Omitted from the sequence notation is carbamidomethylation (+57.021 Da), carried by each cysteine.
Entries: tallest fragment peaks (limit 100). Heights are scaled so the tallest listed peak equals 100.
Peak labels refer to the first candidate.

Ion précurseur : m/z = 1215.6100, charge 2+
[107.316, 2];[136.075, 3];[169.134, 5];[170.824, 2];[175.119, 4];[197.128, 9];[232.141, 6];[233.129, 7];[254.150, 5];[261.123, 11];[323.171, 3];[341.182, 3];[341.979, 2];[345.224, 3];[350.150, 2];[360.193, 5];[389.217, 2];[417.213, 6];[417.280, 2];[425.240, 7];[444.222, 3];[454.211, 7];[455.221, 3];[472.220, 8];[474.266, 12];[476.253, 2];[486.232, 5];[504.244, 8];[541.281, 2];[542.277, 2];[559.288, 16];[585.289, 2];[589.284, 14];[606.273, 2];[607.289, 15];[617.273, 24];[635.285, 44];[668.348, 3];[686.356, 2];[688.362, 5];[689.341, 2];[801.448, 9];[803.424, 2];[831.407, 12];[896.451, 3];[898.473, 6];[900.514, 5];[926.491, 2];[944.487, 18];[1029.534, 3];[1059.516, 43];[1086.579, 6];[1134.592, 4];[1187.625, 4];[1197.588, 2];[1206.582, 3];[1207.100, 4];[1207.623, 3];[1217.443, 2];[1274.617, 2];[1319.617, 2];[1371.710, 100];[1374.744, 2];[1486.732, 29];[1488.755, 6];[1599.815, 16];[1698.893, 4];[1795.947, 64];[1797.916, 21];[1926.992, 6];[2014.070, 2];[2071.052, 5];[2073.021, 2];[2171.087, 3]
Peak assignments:
y1 175.12
y2 232.14
y3 345.22
y4 474.27
y6 688.36
y7 801.45
y8 900.51
y10 1086.58
y11 1187.63
y13 1371.71
y13(2+) 686.36
y14 1486.73
y15 1599.82
y16 1698.89
y17 1795.95
y17(2+) 898.47
y18 1926.99
y20 2071.05
b2 261.12
b3 360.19
b4 417.21
b5 504.24
b6 635.29
b8 831.41
b9 944.49
b10 1059.52
b5-H2O 486.23
b6-H2O 617.27
a2 233.13
a4 389.22
a5 476.25
a6 607.29
p-NH3(2+) 1207.10
int PV-CO 169.13
int PV 197.13
int PVG 254.15
int PVGS 341.18
int PVID 425.24
int PVGSM 472.22
immonium Y 136.08
Top hit: YPVGSMPVIDPSTGEVLVDELGR, probability 0.99
Modified residues: none | Molecular formula: C107H172N26O36S | Calculated monoisotopic mass: 2429.2148 Da | Error: -3.9 ppm | Explained intensity: 80% | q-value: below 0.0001 | Protein's organism: Rhizobium johnstonii | Precursor neutral mass: 2429.205 Da

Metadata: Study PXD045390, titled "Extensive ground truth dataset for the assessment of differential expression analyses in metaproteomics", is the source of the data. Cleaved with trypsin. Data were collected with HCD fragmentation on Orbitrap Exploris 480.